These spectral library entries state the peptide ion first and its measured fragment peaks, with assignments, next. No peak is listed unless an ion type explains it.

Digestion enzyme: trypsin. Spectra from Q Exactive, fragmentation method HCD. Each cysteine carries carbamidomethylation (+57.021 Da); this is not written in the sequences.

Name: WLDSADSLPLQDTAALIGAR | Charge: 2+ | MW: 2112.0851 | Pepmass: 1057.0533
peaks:
159.092 (int. 7) immonium W | 175.119 (int. 6) y1 | 199.181 (int. 5) int. LI-CO | 227.175 (int. 9) int. LI |
272.176 (int. 9) a2 | 300.171 (int. 5) b2 | 303.178 (int. 12) y3 | 415.198 (int. 5) b3 |
416.261 (int. 7) y4 | 772.470 (int. 7) y8 | 775.324 (int. 7) b7 | 870.393 (int. 6) b8-H2O |
887.498 (int. 7) y9 | 1015.555 (int. 7) y10 | 1225.700 (int. 100) y12 | 1425.808 (int. 8) y14 |
1540.835 (int. 9) y15 | 1813.927 (int. 5) y18
Assignment confidence: 0.99

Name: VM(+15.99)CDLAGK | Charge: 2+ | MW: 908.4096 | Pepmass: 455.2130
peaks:
72.082 (int. 100) immonium V | 84.082 (int. 32) immonium K-NH3 | 86.097 (int. 77) immonium L/I | 129.103 (int. 54) y1-H2O |
130.087 (int. 19) y1-NH3 | 147.113 (int. 38) y1 | 183.113 (int. 14) b2-CH4SO | 204.134 (int. 28) y2 |
247.111 (int. 23) b2 | 275.172 (int. 14) y3 | 373.679 (int. 18) y7-CH4SO²⁺ | 405.679 (int. 21) y7²⁺ |
423.213 (int. 33) prec-CH4SO²⁺ | 663.313 (int. 54) y6 | 746.350 (int. 10) y7-CH4SO | 810.349 (int. 18) y7
Assignment confidence: 0.99

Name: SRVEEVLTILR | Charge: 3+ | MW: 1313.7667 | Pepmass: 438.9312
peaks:
102.056 (int. 7) immonium E | 175.119 (int. 20) y1 | 187.144 (int. 13) int. LT-CO | 215.139 (int. 10) int. LT |
271.176 (int. 8) y2-NH3 | 288.203 (int. 23) y2 | 301.151 (int. 5) b5²⁺ | 401.288 (int. 31) y3 |
432.927 (int. 7) prec-H2O³⁺ | 433.259 (int. 8) prec-NH3³⁺ | 472.253 (int. 14) b4 | 502.335 (int. 100) y4 |
573.297 (int. 7) a5 | 597.408 (int. 14) y5-H2O | 601.294 (int. 86) b5 | 615.419 (int. 39) y5 |
672.368 (int. 11) a6 | 700.363 (int. 70) b6 | 813.450 (int. 9) b7
Assignment confidence: 0.99